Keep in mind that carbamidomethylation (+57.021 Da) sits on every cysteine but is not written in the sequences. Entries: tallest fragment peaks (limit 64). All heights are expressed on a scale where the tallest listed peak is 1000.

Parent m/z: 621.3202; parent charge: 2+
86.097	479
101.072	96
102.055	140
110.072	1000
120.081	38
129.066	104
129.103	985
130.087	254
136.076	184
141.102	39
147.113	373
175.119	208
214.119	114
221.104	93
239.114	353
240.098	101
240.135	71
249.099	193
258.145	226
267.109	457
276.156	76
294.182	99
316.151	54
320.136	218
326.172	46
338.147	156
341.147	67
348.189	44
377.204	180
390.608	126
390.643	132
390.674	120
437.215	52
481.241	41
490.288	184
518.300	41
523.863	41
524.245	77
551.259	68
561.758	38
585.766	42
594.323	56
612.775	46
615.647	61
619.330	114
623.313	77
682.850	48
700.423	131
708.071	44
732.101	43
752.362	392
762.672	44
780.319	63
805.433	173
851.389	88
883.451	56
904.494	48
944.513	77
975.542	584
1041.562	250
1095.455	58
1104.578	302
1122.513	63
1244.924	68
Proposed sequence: HEAVSVELTEK
Confidence: confident
Modified residues: none
Molecular formula: C53H88N14O20
Calculated mass: 1240.6299 Da
Backbone bonds with an ion: 10 of 10
Order not shown by the fragments: none
Interpreted peaks:
immonium L/I: 86.097
immonium E: 102.055
immonium H: 110.072
y_1-H2O: 129.103
y_1-NH3: 130.087
y_1: 147.113
a_2: 239.114
b_2-H2O: 249.099
y_2-H2O: 258.145
b_2: 267.109
y_2: 276.156
SVE internal: 316.151
b_3-H2O: 320.136
b_3: 338.147
y_3: 377.204
b_4: 437.215
y_4: 490.288
b_5: 524.245
y_5: 619.330
b_6: 623.313
b_7: 752.362
y_7: 805.433
y_8: 904.494
y_9: 975.542
y_10: 1104.578

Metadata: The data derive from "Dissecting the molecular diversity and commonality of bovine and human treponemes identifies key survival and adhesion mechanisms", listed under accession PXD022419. Sample details: organism: Treponema phagedenis; material: cell pellet. Proteins were proteolysed with trypsin. What were the spectra measured on? Q Exactive.